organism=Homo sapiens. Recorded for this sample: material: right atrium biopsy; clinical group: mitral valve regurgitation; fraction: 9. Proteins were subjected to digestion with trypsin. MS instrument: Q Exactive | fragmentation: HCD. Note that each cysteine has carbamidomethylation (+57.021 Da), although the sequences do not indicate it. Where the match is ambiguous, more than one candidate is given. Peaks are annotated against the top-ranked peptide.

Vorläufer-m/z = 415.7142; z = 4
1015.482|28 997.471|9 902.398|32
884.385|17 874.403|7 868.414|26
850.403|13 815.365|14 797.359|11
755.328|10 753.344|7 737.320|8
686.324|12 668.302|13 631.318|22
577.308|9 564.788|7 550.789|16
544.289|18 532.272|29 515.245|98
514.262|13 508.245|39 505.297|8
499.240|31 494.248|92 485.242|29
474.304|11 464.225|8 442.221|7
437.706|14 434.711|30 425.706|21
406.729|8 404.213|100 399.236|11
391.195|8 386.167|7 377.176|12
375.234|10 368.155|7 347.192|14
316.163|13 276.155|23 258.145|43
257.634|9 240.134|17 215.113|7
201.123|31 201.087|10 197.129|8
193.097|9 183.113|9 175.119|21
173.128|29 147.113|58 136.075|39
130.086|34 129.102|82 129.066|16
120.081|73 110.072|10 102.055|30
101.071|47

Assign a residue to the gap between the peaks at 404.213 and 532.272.
With a residue mass of 128.059, glutamine (Q) matches the gap of 128.059.

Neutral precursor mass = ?
That works out to 1658.828 Da: (m/z − 1.00728) × 4.

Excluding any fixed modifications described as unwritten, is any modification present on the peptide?
No modifications to list.

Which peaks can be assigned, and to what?
y1 +K 147.113
y2 +E 276.155
y3 +A 347.192
y4 +G 404.213
y5 +Q 532.272
b2 +LS 201.123
b7^2 391.195
b8 +S 868.414
b8^2 434.711
b9 +F 1015.482
b9^2 508.245
b10^2 +I 564.788
y1-H2O 129.102
y1-NH3 130.086
y2-H2O 258.145
y5-H2O 514.262
y5-NH3 515.245
y5-H2O^2 257.634
b2-H2O 183.113
b5-H2O 577.308
b8-H2O 850.403
b8-H2O^2 425.706
b9-H2O 997.471
b9-H2O^2 499.240
a2 173.128
int GA 129.066
int AE 201.087
int QGAE 386.167
imm(Q) 101.071
imm(E) 102.055
imm(H) 110.072
imm(F) 120.081

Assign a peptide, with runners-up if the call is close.
LSEKHEGSFIQGAEK [99%]